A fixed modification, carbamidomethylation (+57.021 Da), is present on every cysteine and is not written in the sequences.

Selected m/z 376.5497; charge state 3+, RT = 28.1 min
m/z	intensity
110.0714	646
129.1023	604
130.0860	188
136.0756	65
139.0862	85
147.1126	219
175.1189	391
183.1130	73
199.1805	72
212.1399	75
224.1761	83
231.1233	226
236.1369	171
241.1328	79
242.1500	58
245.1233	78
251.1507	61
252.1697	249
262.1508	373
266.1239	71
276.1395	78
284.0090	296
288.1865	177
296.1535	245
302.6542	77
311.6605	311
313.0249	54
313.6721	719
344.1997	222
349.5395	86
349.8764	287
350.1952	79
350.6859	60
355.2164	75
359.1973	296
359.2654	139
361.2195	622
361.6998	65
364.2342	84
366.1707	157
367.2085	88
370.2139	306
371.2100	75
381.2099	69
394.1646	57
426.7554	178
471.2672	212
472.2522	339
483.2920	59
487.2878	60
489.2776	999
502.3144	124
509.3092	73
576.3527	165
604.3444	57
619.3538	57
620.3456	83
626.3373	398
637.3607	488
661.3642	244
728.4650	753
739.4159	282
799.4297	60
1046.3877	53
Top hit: M(ox)KLLHQVSR, very strong
Modified residues: oxidation on M1; Molecular formula: C48H86N16O13S; Monoisotopic mass: 1126.6281 Da; Precursor mass error: -0.7 ppm; Protein's organism: Homo sapiens; Measured neutral mass: 1126.627 Da
Annotation:
Imm-H 110.0714
y1 175.1189
b2-CH4SO 212.1399
y4-H2O^2+ 236.1369
y2-NH3 245.1233
int. LH 251.1507
y2 262.1508
int. HQ 266.1239
b2 276.1395
y5^2+ 313.6721
p-CH4SO^3+ 355.2164
y3 361.2195
y6-NH3^2+ 361.6998
int. LLH 364.2342
y6^2+ 370.2139
b3-H2O 371.2100
y7^2+ 426.7554
y4-H2O 471.2672
y4-NH3 472.2522
y4 489.2776
y5 626.3373
y6 739.4159

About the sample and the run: The sample is from Homo sapiens. The proteins had been digested by trypsin. Fragmentation technique: HCD.